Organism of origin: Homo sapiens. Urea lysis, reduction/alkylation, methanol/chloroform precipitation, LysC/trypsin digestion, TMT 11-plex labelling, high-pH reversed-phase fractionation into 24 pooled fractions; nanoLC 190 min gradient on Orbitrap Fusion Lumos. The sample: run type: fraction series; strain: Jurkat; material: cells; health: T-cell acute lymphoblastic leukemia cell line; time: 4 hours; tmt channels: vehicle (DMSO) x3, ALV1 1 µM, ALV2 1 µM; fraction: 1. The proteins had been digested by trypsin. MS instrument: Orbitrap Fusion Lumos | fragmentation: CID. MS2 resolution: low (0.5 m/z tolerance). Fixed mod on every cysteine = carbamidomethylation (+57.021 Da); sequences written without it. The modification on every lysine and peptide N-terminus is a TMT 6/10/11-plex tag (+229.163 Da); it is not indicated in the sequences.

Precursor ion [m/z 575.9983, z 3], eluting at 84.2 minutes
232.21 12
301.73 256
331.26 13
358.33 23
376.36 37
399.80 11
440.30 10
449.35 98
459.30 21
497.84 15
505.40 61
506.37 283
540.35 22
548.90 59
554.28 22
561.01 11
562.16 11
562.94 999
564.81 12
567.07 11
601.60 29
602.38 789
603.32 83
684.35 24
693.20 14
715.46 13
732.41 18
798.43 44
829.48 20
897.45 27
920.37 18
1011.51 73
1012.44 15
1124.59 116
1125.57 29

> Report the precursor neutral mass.
That works out to 1724.973 Da: (m/z − 1.00728) × 3.

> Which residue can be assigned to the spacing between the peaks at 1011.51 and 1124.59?
The two peaks differ by 113.08; this matches leucine or isoleucine (L/I), residue mass 113.08.

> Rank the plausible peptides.
EEPVNVNIPEK
ID confidence: high, 99%

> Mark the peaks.
- 562.94: b8++
- 602.38: y3
- 506.37: b7++
- 301.73: y3++
- 1124.59: b8
- 449.35: b6++
- 603.32: y3 isotope
- 1011.51: b7
- 505.40: y2
- 798.43: b5
- 376.36: y1
- 1125.57: b8 isotope
- 897.45: b6
- 829.48: y5
- 1012.44: b7 isotope
- 715.46: y4

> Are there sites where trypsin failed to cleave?
There are none.

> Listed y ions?
y1, y2, y3, y4 and y5.

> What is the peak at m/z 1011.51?
m/z: 1011.51 | Ion: b7 | Description: the first 7 residues (EEPVNVN), charge 1+

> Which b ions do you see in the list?
b5, b6, b7 and b8.